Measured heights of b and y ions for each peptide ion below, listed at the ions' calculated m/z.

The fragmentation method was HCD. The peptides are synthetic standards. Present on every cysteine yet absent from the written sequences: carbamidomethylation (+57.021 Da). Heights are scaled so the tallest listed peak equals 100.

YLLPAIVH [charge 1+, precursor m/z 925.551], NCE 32
156.08 59 y1
255.15 57 y2
277.15 42 b2
368.23 16 y3
390.24 14 b3
439.27 3 y4
487.29 6 b4
536.32 100 y5
558.33 53 b5
649.40 11 y6
671.41 16 b6
770.48 8 b7

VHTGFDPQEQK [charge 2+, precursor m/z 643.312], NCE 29
147.11 4 y1
237.13 100 b2
275.17 6 y2
338.18 18 b3
395.20 2 b4
404.21 5 y3
506.23 1 b9++
525.25 1 y9++
532.27 1 y4
542.27 3 b5
593.78 37 y10++
629.33 85 y5
657.30 25 b6
744.35 6 y6
882.41 4 b8
891.42 4 y7
948.44 26 y8
1011.45 6 b9
1049.49 79 y9
1139.51 3 b10

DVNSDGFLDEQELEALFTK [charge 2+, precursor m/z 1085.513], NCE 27
147.11 9 y1
215.10 24 b2
248.16 24 y2
329.15 25 b3
395.23 54 y3
416.18 13 b4
508.31 25 y4
531.20 9 b5
579.35 31 y5
708.39 26 y6
735.29 21 b7
821.48 12 y7
848.38 11 b8
921.44 7 y16++
950.52 27 y8
978.47 11 y17++
1078.58 23 y9
1207.62 29 y10
1322.65 100 y11
1435.73 85 y12
1582.80 14 y13
1639.82 37 y14
1754.85 12 y15

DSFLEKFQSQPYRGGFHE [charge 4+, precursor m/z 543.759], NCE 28
148.06 19 y1
203.07 15 b2
285.12 2 y2
350.13 4 b3
434.22 2 b7++
481.73 11 y8++
527.59 13 y13+++
570.61 35 y14+++
589.27 11 y10++
608.30 100 y15+++
653.30 7 y11++
657.32 79 y16+++
686.33 6 y17+++
726.84 13 y12++
790.88 6 y13++

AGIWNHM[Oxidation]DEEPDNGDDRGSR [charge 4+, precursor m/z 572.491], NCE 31
129.07 8 b2
175.12 6 y1
238.14 4 y4++
242.15 6 b3
295.65 19 y5++
363.50 19 y10+++
381.68 3 y7++
428.23 3 b4
438.70 30 y8++
496.21 10 y9++
535.72 6 b9++
544.74 100 y10++
582.56 22 y15+++
590.30 3 y5
600.24 5 b10++
609.26 15 y11++
620.58 17 y16+++
673.78 8 y12++
682.60 43 y17+++
720.30 13 y18+++
731.30 14 y13++
739.31 23 y19+++
804.81 10 y14++
873.34 7 y15++

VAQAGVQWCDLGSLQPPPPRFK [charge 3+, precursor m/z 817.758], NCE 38
147.11 9 y1
171.11 17 b2
299.17 21 b3
371.22 23 y6++
419.75 10 y7++
427.23 6 b5
450.28 6 y3
526.30 4 b6
547.34 11 y4
644.39 31 y5
741.44 36 y6
838.49 100 y7
966.55 10 y8
1223.69 13 y11
1336.77 7 y12

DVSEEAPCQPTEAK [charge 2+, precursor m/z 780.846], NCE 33
147.11 4 y1
215.10 20 b2
218.15 7 y2
302.13 9 b3
347.19 3 y3
431.18 5 b4
448.24 2 y4
465.72 18 y8++
501.24 4 y9++
545.29 46 y5
560.22 7 b5
631.26 4 b6
673.35 5 y6
833.38 7 y7
930.43 100 y8
1001.47 28 y9
1130.51 11 y10
1259.56 3 y11
1346.59 8 y12

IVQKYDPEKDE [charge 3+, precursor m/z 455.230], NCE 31
148.06 6 y1
213.16 14 b2
263.09 13 y2
309.14 14 y5++
341.22 1 b3
374.21 1 b6++
391.18 32 y3
512.24 13 y8++
520.22 8 y4
576.26 7 y9++
617.28 100 y5
625.80 16 y10++
632.38 1 b5
732.30 14 y6
747.40 2 b6
895.37 21 y7
1023.46 19 y8
1151.52 1 y9